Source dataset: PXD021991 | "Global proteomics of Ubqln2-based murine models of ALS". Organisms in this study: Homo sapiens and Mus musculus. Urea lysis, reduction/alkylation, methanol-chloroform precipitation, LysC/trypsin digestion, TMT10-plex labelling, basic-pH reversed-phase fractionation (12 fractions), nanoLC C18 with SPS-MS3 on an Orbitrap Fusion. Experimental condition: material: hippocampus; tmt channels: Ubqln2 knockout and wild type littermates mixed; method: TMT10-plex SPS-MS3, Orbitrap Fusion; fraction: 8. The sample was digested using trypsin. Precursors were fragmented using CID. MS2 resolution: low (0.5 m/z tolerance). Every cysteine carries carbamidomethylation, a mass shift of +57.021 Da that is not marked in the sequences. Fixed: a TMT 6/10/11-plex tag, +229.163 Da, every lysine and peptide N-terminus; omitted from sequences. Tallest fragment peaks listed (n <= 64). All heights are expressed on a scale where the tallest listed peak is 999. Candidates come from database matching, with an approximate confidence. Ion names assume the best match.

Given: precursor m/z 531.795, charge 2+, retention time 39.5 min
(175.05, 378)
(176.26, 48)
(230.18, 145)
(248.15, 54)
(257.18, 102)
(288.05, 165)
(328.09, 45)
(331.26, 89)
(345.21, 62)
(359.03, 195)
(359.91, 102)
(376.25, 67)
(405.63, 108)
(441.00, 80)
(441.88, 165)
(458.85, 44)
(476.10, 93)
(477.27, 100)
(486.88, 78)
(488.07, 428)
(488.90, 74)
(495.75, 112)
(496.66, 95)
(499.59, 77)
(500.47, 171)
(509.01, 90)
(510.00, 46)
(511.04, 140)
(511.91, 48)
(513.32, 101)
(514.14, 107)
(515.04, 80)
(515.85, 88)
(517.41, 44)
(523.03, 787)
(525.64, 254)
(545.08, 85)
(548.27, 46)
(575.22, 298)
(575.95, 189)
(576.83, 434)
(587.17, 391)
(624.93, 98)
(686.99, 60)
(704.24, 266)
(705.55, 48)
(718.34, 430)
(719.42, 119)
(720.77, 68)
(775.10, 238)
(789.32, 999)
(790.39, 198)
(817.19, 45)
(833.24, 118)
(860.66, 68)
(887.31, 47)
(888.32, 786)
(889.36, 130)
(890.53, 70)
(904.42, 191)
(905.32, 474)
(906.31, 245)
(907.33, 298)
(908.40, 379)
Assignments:
mz,ion
175.05,y1
345.21,y3
476.10,y4
575.22,y5
288.05,y5^2
704.24,y6
359.03,b1
488.07,b2
587.17,b3
718.34,b4
789.32,b5
888.32,b6
328.09,y3-17
523.03,precursor-18^2
488.90,b2 M+1
719.42,b4 M+1
790.39,b5 M+1
889.36,b6 M+1
Ranked matches:
1. EEVMAVR (confidence 98%)
Mods: only the fixed ones; Calculated monoisotopic mass: 1061.5742 Da; Matched intensity: 50%; Bonds covered: 6 of 6; Precursor neutral mass: 1061.575 Da